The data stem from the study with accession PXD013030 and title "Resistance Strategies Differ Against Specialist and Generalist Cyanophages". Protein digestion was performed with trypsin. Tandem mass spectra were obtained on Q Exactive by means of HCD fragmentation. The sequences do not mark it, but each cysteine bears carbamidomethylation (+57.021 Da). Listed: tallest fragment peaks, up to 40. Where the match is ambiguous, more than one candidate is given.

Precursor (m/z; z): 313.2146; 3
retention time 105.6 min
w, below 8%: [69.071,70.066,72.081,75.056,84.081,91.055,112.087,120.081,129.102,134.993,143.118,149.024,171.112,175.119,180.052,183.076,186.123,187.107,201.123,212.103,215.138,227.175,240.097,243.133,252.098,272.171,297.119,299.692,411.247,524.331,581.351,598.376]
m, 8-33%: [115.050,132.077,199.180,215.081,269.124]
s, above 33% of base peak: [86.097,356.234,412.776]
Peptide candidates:
  LLIGLRPR, probability 99%
Mods: none
Elemental formula: C43H80N14O9
Monoisotopic mass: 936.6233 Da
Explained intensity: 72%
Bonds covered: 5 of 7
Precursor neutral mass: 936.622 Da
Marked peaks: 86.097 [immonium L/I], 356.234 [y6²⁺], 412.776 [y7²⁺], 199.180 [a2], 143.118 [int IG-CO], 299.692 [y5²⁺], 70.066 [immonium P], 581.351 [y5-NH3], 175.119 [y1], 227.175 [b2], 272.171 [y2], 524.331 [y4-NH3], 112.087 [immonium R-NH3], 598.376 [y5], 171.112 [int IG], 411.247 [y3-NH3]